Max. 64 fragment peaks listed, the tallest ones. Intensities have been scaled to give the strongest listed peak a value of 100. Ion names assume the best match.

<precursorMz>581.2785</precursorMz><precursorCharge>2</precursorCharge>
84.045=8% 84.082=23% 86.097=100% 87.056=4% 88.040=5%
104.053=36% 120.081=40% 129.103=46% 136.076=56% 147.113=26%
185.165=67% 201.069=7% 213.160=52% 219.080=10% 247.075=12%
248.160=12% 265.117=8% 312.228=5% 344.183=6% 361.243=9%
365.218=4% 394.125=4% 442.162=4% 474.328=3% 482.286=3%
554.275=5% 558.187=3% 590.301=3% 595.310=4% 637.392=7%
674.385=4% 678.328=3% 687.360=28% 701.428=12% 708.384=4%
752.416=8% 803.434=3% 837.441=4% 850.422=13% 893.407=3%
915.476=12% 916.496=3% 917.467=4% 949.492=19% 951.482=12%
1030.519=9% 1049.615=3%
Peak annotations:
m/z 147.113: y1+
m/z 248.160: y2+
m/z 361.243: y3+
m/z 474.328: y4+
m/z 637.392: y5+
m/z 752.416: y6+
m/z 915.476: y7+
m/z 1030.519: y8+
m/z 247.075: b2+
m/z 129.103: y1-H2O+
m/z 219.080: a2+
m/z 394.125: DYD internal
m/z 442.162: YDY internal
m/z 84.082: immonium K-NH3
m/z 86.097: immonium L/I
m/z 88.040: immonium D
m/z 104.053: immonium M
m/z 136.076: immonium Y
Best candidate: MDYDYILTK
Conf.: confident
Not ruled out: none in contention
PTMs: none; Formula: C53H80N10O17S; Backbone bonds with an ion: 8 of 8; Protein match: Phosphoglycerate mutase, putative (PF3D7_0310300, C0H469); Location: 109-117; Residues whose order the peaks leave open: none

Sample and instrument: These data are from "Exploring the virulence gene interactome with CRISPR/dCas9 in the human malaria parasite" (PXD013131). organism=Plasmodium falciparum 3D7. Sample details: strain: 3D7. Enzymatic digestion was performed using trypsin. MS/MS on Q Exactive HF-X, fragmentation by HCD.